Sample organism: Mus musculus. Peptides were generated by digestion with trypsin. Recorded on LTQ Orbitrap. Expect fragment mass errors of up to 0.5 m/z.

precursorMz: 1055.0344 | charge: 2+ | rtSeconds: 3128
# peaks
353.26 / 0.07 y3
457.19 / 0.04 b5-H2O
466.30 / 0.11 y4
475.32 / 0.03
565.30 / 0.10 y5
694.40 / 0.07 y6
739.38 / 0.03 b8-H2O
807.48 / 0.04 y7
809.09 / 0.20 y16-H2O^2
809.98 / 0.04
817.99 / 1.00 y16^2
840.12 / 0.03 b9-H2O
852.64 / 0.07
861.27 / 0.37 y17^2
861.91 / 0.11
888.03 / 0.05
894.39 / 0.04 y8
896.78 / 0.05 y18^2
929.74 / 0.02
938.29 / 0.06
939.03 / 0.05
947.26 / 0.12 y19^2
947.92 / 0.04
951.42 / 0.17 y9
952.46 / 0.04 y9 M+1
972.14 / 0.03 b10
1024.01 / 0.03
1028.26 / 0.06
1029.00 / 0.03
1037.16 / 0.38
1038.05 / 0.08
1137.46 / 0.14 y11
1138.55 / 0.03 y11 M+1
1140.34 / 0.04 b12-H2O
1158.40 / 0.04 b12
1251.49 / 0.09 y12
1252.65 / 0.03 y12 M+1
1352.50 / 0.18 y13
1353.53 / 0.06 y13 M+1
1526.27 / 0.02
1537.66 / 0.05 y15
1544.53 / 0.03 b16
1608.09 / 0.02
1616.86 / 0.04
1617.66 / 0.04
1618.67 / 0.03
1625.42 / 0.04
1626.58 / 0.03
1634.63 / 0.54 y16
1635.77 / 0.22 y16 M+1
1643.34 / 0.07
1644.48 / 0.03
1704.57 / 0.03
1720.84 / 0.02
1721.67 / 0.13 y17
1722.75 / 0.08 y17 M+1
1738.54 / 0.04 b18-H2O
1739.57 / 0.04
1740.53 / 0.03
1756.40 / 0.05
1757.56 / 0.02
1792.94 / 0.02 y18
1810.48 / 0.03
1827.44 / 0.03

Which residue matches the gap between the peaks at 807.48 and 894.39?
Observed 86.91, residue mass 87.03, matched to serine (S).

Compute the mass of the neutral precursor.
Result 2108.054 Da; calc: (m/z − 1.00728) × 2.

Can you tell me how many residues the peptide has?
21 residues in total.

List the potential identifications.
SQTASPGQTNGEGSLEVLATR(+6)
Reliability: confident, 99%

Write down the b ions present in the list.
b10, b12 and b16.

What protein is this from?
PDZ and LIM domain protein 2 (Pdlim2, Q8R1G6), residues 83 to 103.